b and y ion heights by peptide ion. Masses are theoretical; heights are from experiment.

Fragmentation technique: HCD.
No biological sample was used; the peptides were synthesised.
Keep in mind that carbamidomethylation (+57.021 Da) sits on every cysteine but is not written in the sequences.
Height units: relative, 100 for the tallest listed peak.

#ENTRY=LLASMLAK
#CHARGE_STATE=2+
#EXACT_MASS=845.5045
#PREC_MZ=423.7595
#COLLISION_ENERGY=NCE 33
147.113[35] y1
218.150[46] y2
227.175[28] b2
331.234[28] y3
462.274[13] y4
516.285[4] b5
549.307[28] y5
620.344[100] y6
733.428[38] y7

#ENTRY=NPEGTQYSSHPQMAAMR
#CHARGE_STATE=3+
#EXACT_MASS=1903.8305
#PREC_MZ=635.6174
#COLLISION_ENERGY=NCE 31
175.119[24] y1
212.103[34] b2
290.141[1] y5^2
306.159[3] y2
341.146[13] b3
377.197[8] y3
398.167[5] b4
402.696[47] y7^2
448.234[14] y4
471.226[23] y8^2
499.215[4] b5
514.742[7] y9^2
551.233[4] b10^2
558.258[25] y10^2
579.274[16] y5
627.273[6] b6
639.790[40] y11^2
703.819[13] y12^2
707.333[8] y6
754.343[13] y13^2
764.828[4] b14^2
782.853[51] y14^2
800.346[1] b15^2
804.385[100] y7
847.375[20] y15^2
877.369[1] b8
895.901[9] y16^2
941.444[8] y8
1028.476[9] y9
1101.460[1] b10
1115.508[9] y10
1278.572[6] y11
1564.699[1] y14

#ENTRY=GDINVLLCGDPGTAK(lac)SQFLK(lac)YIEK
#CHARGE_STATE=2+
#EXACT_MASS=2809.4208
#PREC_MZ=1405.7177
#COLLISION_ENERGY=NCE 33
147.113[16] y1
276.155[19] y2
286.140[47] b3
389.239[27] y3
400.183[39] b4
499.251[100] b5
552.303[64] y4
612.335[75] b6
725.419[23] b7
752.419[52] y5
865.503[29] y6
877.472[19] y14^2
899.936[10] b17^2
942.471[6] b9
1012.571[35] y7
1140.630[7] y8
1227.662[37] y9
1427.778[19] y10
1498.815[14] y11
1753.937[79] y14
1925.985[11] y16

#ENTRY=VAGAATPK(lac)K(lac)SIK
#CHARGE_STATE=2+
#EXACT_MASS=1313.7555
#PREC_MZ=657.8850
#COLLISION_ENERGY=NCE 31
147.113[7] y1
171.113[30] b2
228.134[46] b3
260.197[4] y2
299.171[18] b4
347.229[7] y3
370.208[5] b5
422.761[18] y6^2
471.256[2] b6
473.284[6] y7^2
484.774[1] b9^2
547.345[6] y4
568.309[2] b7
747.461[5] y5
844.514[100] y6
945.562[39] y7
1016.599[30] y8
1087.636[7] y9
1144.657[22] y10
1215.694[8] y11

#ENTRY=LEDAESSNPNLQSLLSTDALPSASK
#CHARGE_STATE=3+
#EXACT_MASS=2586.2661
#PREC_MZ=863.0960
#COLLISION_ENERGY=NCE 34
147.113[9] y1
234.145[8] y2
243.134[22] b2
305.182[6] y3
358.161[15] b3
392.214[4] y4
429.198[7] b4
489.267[100] y5
558.241[10] b5
602.351[9] y6
645.273[2] b6
673.388[12] y7
732.305[2] b7
788.415[11] y8
846.348[8] b8
889.463[16] y9
976.495[36] y10
1057.443[4] b10
1089.579[23] y11
1170.527[6] b11
1289.695[8] y13

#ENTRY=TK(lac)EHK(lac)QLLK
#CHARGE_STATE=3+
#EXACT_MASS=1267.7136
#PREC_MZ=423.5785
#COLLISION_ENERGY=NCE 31
147.113[100] y1
187.144[1] y3^2
251.173[1] y4^2
260.197[17] y2
284.640[3] b4^2
302.171[33] b2
351.231[1] y5^2
373.281[5] y3
384.698[6] b5^2
419.761[15] y6^2
431.214[5] b3
448.727[14] b6^2
484.282[19] y7^2
501.340[8] y4
505.269[4] b7^2
568.273[4] b4
584.340[40] y8^2
701.456[15] y5
768.389[2] b5
838.515[3] y6
896.447[7] b6
1009.531[3] b7

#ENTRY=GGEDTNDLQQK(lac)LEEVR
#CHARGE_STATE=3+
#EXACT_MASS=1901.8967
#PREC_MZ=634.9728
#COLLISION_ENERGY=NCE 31
115.050[16] b2
175.119[100] y1
244.093[19] b3
274.187[45] y2
359.120[12] b4
403.230[23] y3
460.167[3] b5
487.269[14] y7^2
532.273[36] y4
551.299[2] y8^2
574.210[2] b6
607.841[3] y9^2
629.781[1] b11^2
645.357[52] y5
686.323[3] b12^2
689.237[9] b7
802.321[3] b8
830.413[3] y13^2
845.473[32] y6
930.380[8] b9
973.531[28] y7
1058.438[2] b10
1101.590[1] y8
1214.674[1] y9
1443.744[1] y11

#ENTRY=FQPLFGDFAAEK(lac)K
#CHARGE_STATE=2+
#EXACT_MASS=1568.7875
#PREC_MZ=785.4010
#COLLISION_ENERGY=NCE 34
147.113[12] y1
276.134[53] b2
347.229[40] y2
373.187[3] b3
476.271[15] y3
542.769[2] y9^2
547.309[24] y4
618.346[23] y5
647.838[22] y11^2
712.348[5] b12^2
765.414[31] y6
880.441[13] y7
937.463[55] y8
1084.531[93] y9
1197.615[27] y10
1294.668[100] y11